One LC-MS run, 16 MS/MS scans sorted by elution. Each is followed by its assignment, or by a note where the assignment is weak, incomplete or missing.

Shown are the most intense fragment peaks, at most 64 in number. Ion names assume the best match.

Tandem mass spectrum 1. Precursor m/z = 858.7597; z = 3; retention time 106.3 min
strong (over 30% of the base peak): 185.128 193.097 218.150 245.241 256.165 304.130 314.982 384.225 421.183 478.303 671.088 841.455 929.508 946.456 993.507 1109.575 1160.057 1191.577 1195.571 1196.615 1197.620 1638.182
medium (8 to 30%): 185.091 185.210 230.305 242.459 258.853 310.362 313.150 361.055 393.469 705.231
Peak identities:
y2 218.150
y4 478.303
y10 1109.575
y11 1196.615
b2 185.128
b3 256.165
b13 1191.577
int(PAHD) 421.183
y11 13C 1197.620
Shortlist:
1. ALAGTTPAHDAANWSGSTKEEFLAK picked at isotope +1 (85%)
2. ALAGTTPAHDAAN[+0.9840]WSGSTKEEFLAK (5%)
The extra dalton could be deamidation or an isotope peak.
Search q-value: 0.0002; Protein match: Hydroxylamine reductase (hcp, Q8KBT4); Order taken from the database: A1-L2, G4-N13, G16-E21, F22-L23, A24-K25

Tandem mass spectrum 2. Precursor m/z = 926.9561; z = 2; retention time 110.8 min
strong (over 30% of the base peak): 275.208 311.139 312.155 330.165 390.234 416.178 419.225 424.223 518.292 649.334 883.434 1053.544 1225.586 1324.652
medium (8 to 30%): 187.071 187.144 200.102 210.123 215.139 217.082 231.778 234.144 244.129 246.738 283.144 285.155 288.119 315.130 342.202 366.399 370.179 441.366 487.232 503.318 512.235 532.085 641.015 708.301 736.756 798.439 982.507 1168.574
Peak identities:
y2 234.144
y4 419.225
y5 518.292
y6 649.334
y8 883.434
y9 982.507
y10 1053.544
y11 1168.574
y12 1225.586
y13 1324.652
b2 215.139
b3 330.165
b3-H2O 312.155
b5-NH3 512.235
a2 187.144
int(DA) 187.071
int(AQ) 200.102
int(TD) 217.082
int(QVG) 285.155
int(TDA) 288.119
int(DAQ) 315.130
int(TDAQ) 416.178
Shortlist:
1. LTDAQVGN[+0.9840]AVAYMVGQSK (99%)
Precursor error: -3.2 ppm; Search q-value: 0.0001; Protein match: Cytochrome c-555 (CT0075, Q8KG93); Order taken from the database: L1-T2, A4-Q5, A11-Y12, G15-Q16, S17-K18

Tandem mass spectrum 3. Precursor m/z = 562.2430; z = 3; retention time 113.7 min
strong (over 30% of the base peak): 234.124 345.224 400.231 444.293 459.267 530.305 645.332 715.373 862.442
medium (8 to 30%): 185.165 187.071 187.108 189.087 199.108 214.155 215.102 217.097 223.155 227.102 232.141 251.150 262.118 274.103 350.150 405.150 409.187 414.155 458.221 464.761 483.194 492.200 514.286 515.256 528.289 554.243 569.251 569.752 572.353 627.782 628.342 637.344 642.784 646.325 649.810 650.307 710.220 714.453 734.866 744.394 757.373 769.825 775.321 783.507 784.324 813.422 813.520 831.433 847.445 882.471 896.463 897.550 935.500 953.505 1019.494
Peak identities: -
Shortlist: unknown

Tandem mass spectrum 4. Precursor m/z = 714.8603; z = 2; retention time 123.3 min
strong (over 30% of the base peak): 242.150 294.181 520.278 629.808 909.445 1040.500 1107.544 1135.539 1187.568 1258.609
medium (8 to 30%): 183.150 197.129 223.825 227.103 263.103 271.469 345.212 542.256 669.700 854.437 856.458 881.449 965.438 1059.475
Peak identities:
y2 294.181
y4 542.256
y7 854.437
y9 1040.500
y10 1187.568
y11 1258.609
y11 2+ 629.808
b3 242.150
b11 1135.539
a11 1107.544
Shortlist:
1. AVAFGEALQPEFK plus a sodium ion in place of a proton (+21.982 Da), site not determined (90%)
Protein match: Serine hydroxymethyltransferase (glyA, Q8KC36)

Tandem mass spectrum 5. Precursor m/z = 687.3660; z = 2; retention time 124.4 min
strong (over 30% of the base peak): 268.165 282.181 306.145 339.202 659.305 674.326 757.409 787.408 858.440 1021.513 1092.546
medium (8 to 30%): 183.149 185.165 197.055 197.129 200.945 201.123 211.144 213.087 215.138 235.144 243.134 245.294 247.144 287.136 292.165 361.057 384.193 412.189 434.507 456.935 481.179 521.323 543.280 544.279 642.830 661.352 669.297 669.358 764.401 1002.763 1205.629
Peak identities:
y5 674.326
y6 787.408
y7 858.440
y8 1021.513
y9 1092.546
y10 1205.629
b3 282.181
y2-NH3 287.136
int(AYA) 306.145
Shortlist:
1. APIAYALAW[+15.9949]PER (70%)

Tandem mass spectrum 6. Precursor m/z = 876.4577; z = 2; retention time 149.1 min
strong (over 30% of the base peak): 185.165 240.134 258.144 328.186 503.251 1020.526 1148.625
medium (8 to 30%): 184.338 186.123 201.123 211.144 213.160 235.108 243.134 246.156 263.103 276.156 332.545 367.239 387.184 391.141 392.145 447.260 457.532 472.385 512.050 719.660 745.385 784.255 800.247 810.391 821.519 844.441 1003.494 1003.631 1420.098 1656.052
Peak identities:
y2 276.156
y6 810.391
y8 1020.526
y9 1148.625
b2 213.160
b3 328.186
y2-H2O 258.144
y3-H2O 387.184
y8-NH3 1003.494
a2 185.165
int(PL) 211.144
int(DF-CO) 235.108
int(EL) 243.134
int(DF) 263.103
int(DFE) 392.145
int(PLYE) 503.251
Shortlist:
1. VLDFEKPLYELEEK (90%)
Precursor error: -1.2 ppm; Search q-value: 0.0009; Protein match: Acetyl-coenzyme A carboxylase carboxyl transferase subunit alpha (accA, Q8KG09); Order taken from the database: V1-L2, F4-E5, P7-L8, Y9-E12, E13-K14

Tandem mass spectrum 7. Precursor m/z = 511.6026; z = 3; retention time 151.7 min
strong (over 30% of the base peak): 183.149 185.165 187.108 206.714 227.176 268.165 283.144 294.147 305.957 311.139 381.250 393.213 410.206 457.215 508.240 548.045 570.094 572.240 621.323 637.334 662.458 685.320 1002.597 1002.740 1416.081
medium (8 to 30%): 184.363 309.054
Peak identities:
y2 294.147
y3 457.215
y4 572.240
y5 685.320
b2 311.139
b3 410.206
b5 637.334
y3-CH4SO 393.213
y4-CH4SO 508.240
y5-CH4SO 621.323
a2 283.144
Shortlist:
1. FYVLNPIIDYM[+15.9949]K picked at isotope +1 (99%)
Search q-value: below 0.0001; Protein match: Cytochrome bc complex cytochrome b subunit (petB, Q9F721); Order taken from the database: F1-Y2, L4-N5, P6-I7, M11-K12

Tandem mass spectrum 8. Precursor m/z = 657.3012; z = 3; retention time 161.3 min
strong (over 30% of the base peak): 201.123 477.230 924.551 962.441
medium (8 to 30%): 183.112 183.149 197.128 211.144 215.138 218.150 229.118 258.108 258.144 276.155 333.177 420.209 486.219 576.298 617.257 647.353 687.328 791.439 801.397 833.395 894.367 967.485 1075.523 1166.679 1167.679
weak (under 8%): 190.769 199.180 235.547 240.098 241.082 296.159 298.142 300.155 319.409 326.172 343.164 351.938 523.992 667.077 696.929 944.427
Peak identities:
y2 218.150
y3 333.177
y4 420.209
y5 477.230
y6 576.298
y8 833.395
y9 962.441
y10 1075.523
b2 229.118
b3 300.155
b5 486.219
b6 617.257
b8 894.367
y7-NH3 687.328
y9-H2O 944.427
a2 201.123
int(EQ-H2O) 240.098
int(EQ) 258.108
Shortlist:
1. DIADAMNYIEEQVGSDAK picked at isotope +1 (99%)
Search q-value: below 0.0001; Protein match: Cell division protein FtsZ (ftsZ, Q8KGD8); Order taken from the database: D1-I2, D4-A5, N7-Y8, E11-Q12, A17-K18

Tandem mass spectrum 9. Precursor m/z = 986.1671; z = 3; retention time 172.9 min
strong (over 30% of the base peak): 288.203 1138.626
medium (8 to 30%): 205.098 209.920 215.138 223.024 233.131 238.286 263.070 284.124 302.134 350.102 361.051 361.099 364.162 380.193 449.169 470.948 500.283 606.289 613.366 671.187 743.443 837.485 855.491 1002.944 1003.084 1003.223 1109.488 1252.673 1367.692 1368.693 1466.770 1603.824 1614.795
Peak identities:
y2 288.203
y4 500.283
y5 613.366
y7 855.491
y9 1138.626
y10 1252.673
y11 1367.692
y12 1466.770
y13 1603.824
b3 302.134
b4 449.169
y7-H2O 837.485
b3-H2O 284.124
int(DM[+15.9949]) 263.070
int(SDM[+15.9949]) 350.102
int(PEH) 364.162
int(EHL) 380.193
int(PEHLE) 606.289
y11 13C 1368.693
Shortlist:
1. VSDM[+15.9949]IAPEHLELHVDNPWEILPDLR picked at isotope +2 (90%)
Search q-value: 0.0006; Protein match: Histidinol dehydrogenase (hisD, Q8KEY6); Order taken from the database: V1-D3, I5-L12, P17-W18, E19-I20, P22-D23, L24-R25

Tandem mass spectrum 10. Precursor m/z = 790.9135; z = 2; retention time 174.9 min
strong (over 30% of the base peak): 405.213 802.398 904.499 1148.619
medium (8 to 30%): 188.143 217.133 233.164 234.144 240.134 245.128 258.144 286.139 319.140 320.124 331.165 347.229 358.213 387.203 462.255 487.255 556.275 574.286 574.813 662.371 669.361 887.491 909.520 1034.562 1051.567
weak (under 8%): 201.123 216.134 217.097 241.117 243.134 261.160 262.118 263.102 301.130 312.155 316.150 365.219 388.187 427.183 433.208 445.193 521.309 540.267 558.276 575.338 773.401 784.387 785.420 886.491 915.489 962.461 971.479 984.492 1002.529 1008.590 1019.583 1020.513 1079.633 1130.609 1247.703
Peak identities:
y2 234.144
y3 347.229
y4 462.255
y5 575.338
y6 662.371
y8 904.499
y9 1051.567
y10 1148.619
y10 2+ 574.813
b2 263.102
b3 320.124
b4 433.208
y2-H2O 216.134
y7-H2O 2+ 387.203
y8-H2O 886.491
y10-H2O 1130.609
a4 405.213
int(N[+0.9840]GL) 286.139
int(SID) 316.150
int(LPF) 358.213
int(ESID) 445.193
int(PFLE) 487.255
int(PFLES) 574.286
Shortlist:
1. FN[+0.9840]GLPFLESIDLSK (95%)
Precursor error: -0.6 ppm; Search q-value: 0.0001; Protein match: DNA-directed RNA polymerase subunit beta (rpoB, Q8KG15); Order taken from the database: F1-N2, L7-E8, S13-K14

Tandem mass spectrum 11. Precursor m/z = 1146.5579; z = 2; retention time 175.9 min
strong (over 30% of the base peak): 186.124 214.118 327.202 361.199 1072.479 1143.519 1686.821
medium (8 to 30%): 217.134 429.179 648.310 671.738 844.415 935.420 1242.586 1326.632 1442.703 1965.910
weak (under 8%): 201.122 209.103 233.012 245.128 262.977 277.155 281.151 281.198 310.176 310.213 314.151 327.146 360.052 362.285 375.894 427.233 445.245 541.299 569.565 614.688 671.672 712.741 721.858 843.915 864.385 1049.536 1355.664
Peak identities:
y2 361.199
y5 648.310
y7 864.385
y8 935.420
y9 1072.479
y10 1143.519
y11 1242.586
y12 1355.664
y13 1442.703
y13 2+ 721.858
y15 1686.821
y15 2+ 843.915
b2 214.118
b3 327.202
b9 1049.536
b3-NH3 310.176
a2 186.124
int(SI) 201.122
int(AH) 209.103
int(PF-CO) 217.134
int(PF) 245.128
int(LY) 277.155
int(PFSI) 445.245
y15 2+ 13C 844.415
Shortlist:
1. NVLYDPFSIVAHATDATDWR picked at isotope +1 (99%)
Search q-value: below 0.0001; Protein match: Oxidoreductase, FAD-binding (CT1139, Q8KDB5); Order taken from the database: N1-V2, Y4-D5, P6-F7, T14-D15, A16-D18, W19-R20

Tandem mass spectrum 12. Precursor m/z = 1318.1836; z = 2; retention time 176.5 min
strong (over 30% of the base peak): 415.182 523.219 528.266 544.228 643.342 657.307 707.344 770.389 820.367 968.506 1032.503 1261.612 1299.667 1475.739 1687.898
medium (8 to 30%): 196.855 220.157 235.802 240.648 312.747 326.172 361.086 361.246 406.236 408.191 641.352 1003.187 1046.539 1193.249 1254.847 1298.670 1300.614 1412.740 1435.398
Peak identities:
y3 408.191
y4 523.219
y6 707.344
y9 1032.503
y11 1261.612
y13 1475.739
b5 528.266
b6 641.352
b7 770.389
b9 1046.539
y6-CH4SO 643.342
y9-CH4SO 968.506
y15-CH4SO 1687.898
int(PDI) 326.172
int(IDGE) 415.182
Shortlist:
1. LIDGEIEIYILTTQPDIAIDM[+15.9949]NK picked at isotope +1 (90%)
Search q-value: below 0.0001; Protein match: P840 reaction center 17 kDa protein (pscD, Q8KEP5); Order taken from the database: L1-E5, I8-Y9, L11-T12, T13-Q14, P15-I17, A18-I19, M21-K23

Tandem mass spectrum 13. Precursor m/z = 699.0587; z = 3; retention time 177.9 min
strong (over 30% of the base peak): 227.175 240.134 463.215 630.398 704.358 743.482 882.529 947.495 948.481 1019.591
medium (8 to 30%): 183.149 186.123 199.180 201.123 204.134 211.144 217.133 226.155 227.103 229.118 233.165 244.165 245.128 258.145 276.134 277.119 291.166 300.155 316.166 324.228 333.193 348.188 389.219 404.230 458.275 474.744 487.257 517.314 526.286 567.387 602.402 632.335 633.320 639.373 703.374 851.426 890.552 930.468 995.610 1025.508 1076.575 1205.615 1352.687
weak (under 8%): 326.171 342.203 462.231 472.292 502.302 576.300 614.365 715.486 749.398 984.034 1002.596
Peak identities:
y2 204.134
y3 291.166
y4 348.188
y5 463.215
y6 576.300
y7 633.320
y8 704.358
y9 851.426
y10 948.481
y10 2+ 474.744
y11 1076.575
y12 1205.615
y13 1352.687
y19 2+ 984.034
b2 186.123
b3 333.193
b4 404.230
b5 517.314
b6 630.398
b7 743.482
b8 890.552
b9 1019.591
y10-H2O 930.468
b3-NH3 316.166
b11-NH3 2+ 614.365
a6 602.402
a7 715.486
int(LL-CO) 199.180
int(IN[+0.9840]-CO) 201.123
int(PF-CO) 217.133
int(KP) 226.155
int(LL) 227.175
int(IN[+0.9840]) 229.118
int(EK-H2O) 240.134
int(PF) 245.128
int(EK) 258.145
int(GFA) 276.134
int(FE) 277.119
int(GFAL) 389.219
Shortlist:
1. KGFALLLFEKPFAGIN[+0.9840]GSGK (98%)
Precursor error: +1.4 ppm; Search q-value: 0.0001; Protein match: Glutamine synthetase (glnA, Q8KCK4); Order taken from the database: G19-K20

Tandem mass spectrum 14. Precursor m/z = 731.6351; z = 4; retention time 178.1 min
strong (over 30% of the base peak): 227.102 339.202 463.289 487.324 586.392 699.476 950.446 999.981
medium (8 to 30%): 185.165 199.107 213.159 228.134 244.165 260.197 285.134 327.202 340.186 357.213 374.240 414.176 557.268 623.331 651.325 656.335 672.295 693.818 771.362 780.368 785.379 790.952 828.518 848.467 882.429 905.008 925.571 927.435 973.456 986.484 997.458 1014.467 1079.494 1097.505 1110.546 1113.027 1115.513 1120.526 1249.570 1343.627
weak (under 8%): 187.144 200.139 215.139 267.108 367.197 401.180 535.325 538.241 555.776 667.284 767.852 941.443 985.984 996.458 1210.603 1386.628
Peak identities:
y2 260.197
y3 374.240
y4 487.324
y4 2+ 244.165
y5 586.392
y6 699.476
y7 828.518
y8 925.571
y8 2+ 463.289
y14 2+ 790.952
y15 2+ 848.467
y16 2+ 905.008
b4 367.197
b6 651.325
b7 780.368
b8 927.435
b9 1014.467
b10 1115.513
b12 1343.627
b17 2+ 950.446
b18 2+ 999.981
b20 2+ 1113.027
y3-NH3 357.213
b9-H2O 996.458
b10-H2O 1097.505
b17-H2O 2+ 941.443
a4 339.202
a6 623.331
int(IV-CO) 185.165
int(TI-CO) 187.144
int(PE-CO) 199.107
int(LN-CO) 200.139
int(IV) 213.159
int(TI) 215.139
int(PE) 227.102
int(LN) 228.134
int(HE) 267.108
int(FH) 285.134
int(VLN) 327.202
int(PEI) 340.186
int(RED) 401.180
int(FHE) 414.176
Shortlist:
1. ID[-18.0106]GVFHEFSTIDGVREDVPEIVLNLK (80%)

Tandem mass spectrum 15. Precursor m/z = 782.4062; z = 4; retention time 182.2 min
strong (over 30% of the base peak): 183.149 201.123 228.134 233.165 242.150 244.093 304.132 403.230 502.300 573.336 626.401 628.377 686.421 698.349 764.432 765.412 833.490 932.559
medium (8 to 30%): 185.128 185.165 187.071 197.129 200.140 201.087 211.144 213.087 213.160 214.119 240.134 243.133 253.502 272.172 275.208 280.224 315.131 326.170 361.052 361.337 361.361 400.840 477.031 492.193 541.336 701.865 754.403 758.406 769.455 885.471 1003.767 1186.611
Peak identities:
y4 403.230
y5 502.300
y6 573.336
y7 686.421
y8 833.490
y9 932.559
b3 304.132
b13 2+ 701.865
b14 2+ 758.406
b3-CH4SO 240.134
int(AVG) 228.134
Shortlist:
1. M[+15.9949]GVTIGKDITLEQLEAEYDAVFIAVGAQK picked at isotope +1 (90%)
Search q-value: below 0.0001; Order taken from the database: M1-V3, T4-Q13, E15-A20, G26-K29

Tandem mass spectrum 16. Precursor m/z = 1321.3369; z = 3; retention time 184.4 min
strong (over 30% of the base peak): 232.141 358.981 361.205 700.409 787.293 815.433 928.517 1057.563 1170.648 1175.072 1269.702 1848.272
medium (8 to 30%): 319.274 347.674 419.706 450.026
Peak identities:
y2 232.141
y6 700.409
y7 815.433
y8 928.517
y9 1057.563
y10 1170.648
y11 1269.702
Shortlist:
1. SAQDDEGIFLTKGEILGLSEESDGSLVIEIDNQLLGR picked at isotope +1 (60%)

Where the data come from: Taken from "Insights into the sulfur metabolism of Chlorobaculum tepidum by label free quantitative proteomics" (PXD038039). Species: Chlorobaculum tepidum TLS. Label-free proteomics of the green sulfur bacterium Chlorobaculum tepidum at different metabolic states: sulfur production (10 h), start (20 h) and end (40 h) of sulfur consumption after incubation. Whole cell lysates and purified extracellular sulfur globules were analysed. Conditions of this sample: material: whole cell lysate; time: 40 hours post incubation. Protease for the digest: trypsin. Fragmentation type: HCD.